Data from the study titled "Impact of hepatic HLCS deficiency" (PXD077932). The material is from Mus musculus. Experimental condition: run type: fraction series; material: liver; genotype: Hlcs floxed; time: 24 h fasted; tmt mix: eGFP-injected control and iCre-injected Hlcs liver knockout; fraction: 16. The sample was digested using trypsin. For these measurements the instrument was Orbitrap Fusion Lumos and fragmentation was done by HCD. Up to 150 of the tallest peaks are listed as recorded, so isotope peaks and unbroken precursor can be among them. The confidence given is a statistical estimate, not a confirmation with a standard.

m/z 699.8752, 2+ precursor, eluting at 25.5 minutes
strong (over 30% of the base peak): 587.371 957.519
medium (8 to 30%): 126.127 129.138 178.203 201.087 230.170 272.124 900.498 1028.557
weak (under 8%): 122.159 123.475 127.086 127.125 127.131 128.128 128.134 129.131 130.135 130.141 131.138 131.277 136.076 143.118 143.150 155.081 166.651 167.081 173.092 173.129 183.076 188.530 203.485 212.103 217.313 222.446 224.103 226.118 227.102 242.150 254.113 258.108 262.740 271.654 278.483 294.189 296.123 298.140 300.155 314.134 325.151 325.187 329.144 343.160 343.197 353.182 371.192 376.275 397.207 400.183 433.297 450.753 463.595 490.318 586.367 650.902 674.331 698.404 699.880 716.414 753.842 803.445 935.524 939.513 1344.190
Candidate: EAAVAGPSEPGGK(tmt), 99%
Mods: a TMT 6/10/11-plex tag on K13
Monoisotopic mass: 1397.7353 Da
Cleavages seen: 11 of 12
Species: Mus musculus
Observed mass: 1397.736 Da
Peak annotations: 376.275 [y_1], 433.297 [y_2], 490.318 [y_3], 587.371 [y_4], 716.414 [y_5], 803.445 [y_6], 900.498 [y_7], 450.753 [y_7(2+)], 957.519 [y_8], 1028.557 [y_9], 201.087 [b_2], 272.124 [b_3], 371.192 [b_4], 939.513 [y_8-H2O], 183.076 [b_2-H2O], 254.113 [b_3-H2O], 353.182 [b_4-H2O], 173.092 [a_2], 343.197 [a_4], 127.086 [GP-CO internal], 155.081 [GP internal], 212.103 [PGG internal], 226.118 [AGP internal], 227.102 [EP internal], 242.150 [AAV internal], 296.123 [PSE-H2O internal], 314.134 [PSE internal], 325.187 [VAGP internal], 230.170 [cleaved tag], 126.127 [reporter], 127.125 [reporter], 127.131 [reporter], 128.128 [reporter], 128.134 [reporter], 129.131 [reporter], 129.138 [reporter], 130.135 [reporter], 130.141 [reporter], 131.138 [reporter]